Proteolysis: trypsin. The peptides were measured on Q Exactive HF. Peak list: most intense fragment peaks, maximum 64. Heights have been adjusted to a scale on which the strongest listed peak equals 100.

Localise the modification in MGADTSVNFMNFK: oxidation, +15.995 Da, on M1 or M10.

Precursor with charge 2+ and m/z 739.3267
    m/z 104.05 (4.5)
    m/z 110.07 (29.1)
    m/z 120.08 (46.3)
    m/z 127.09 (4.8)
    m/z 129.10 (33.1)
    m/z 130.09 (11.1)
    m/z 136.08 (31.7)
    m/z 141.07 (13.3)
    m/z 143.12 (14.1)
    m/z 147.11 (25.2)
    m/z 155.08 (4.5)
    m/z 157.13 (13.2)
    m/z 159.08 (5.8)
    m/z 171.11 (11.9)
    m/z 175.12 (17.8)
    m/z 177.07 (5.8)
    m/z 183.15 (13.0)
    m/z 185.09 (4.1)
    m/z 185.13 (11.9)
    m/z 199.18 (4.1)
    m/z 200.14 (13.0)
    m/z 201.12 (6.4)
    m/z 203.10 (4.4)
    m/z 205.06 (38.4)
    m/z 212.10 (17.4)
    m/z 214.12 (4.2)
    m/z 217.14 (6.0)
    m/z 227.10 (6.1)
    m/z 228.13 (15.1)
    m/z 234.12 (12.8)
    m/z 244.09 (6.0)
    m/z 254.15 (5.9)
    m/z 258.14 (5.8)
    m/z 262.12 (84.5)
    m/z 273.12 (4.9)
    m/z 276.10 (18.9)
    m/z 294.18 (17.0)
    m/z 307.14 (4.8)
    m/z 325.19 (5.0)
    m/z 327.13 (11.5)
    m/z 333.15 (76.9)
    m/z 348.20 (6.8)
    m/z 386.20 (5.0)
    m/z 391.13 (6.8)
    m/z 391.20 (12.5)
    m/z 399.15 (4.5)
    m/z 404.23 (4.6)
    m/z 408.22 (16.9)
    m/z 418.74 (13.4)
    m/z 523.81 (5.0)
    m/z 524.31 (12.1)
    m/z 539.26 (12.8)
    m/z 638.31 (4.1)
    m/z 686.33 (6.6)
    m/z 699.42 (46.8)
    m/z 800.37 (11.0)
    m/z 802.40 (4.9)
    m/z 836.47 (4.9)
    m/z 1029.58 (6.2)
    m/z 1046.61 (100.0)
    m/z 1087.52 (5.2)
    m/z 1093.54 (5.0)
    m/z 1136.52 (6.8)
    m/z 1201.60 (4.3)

On the basis of b2 at 205.06, b3 at 276.10 and y4 at 539.26, the site that fits is M1, not M10. The residue carrying it is M1: M(+15.99)GADTSVNFMNFK.

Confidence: 0.99
Labelled peaks: 147.11 y1 +K, 294.18 y2 +F, 408.22 y3 +N, 539.26 y4 +M, 686.33 y5 +F, 800.37 y6 +N, 1087.52 y9 +TSV, 205.06 b2 +M(+15.99)G, 276.10 b3 +A, 391.13 b4 +D, 129.10 y1-H2O, 130.09 y1-NH3, 391.20 y3-NH3, 141.07 b2-CH4SO, 212.10 b3-CH4SO, 327.13 b4-CH4SO, 177.07 a2, 244.09 int GAD, 104.05 M immonium, 120.08 F immonium